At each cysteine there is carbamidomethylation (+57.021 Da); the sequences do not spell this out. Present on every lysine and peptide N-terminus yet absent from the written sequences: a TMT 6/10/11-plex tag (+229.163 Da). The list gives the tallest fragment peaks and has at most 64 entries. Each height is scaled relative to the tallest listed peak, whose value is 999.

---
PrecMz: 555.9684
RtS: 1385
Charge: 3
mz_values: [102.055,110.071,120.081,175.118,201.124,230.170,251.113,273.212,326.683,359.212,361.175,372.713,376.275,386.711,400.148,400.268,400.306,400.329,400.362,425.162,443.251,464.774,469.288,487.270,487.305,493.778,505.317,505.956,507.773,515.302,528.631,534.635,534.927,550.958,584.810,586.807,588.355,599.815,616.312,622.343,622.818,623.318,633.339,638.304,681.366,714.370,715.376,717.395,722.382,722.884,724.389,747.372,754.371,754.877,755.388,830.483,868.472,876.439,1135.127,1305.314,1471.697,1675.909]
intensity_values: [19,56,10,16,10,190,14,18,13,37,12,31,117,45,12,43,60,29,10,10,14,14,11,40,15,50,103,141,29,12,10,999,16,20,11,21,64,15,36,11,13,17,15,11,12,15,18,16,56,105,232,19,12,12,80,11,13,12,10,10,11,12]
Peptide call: EQERLEM[Oxidation]EK - 0.99
Modified residues: oxidation on M7 | Elemental formula: C64[13C]8H122N16[15N]2O24S | Calculated monoisotopic mass: 1664.8809 Da | Mass error: +1.5 ppm | Intensity explained: 59% | Bond coverage: 8 of 8 | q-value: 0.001 | Precursor neutral mass: 1664.883 Da
Peak annotations: 376.275: y(1)+ | 505.317: y(2)+ | 326.683: y(3)++ | 359.212: b(1)+ | 487.270: b(2)+ | 616.312: b(3)+ | 386.711: b(4)++ | 443.251: b(5)++ | 507.773: b(6)++ | 487.305: y(2)-H2O+ | 588.355: y(3)-CH4SO+ | 717.395: y(4)-CH4SO+ | 830.483: y(5)-CH4SO+ | 755.388: b(4)-NH3+ | 868.472: b(5)-NH3+ | 534.635: p-CH4SO+++ | 102.055: E immonium | 230.170: cleaved tag

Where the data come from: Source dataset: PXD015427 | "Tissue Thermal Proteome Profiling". The specimen is from Rattus norvegicus. Thermal proteome profiling is applied to tissues from animals dosed with the histone deacetylase inhibitor panobinostat, and to whole blood, to map proteome-wide thermal stability and organ-specific target and off-target engagement. Samples heated across a temperature range are multiplexed with TMT10 labels, so each run holds several temperature points. Enzyme used for proteolysis: trypsin. Fragmentation by HCD; spectra measured on Q Exactive.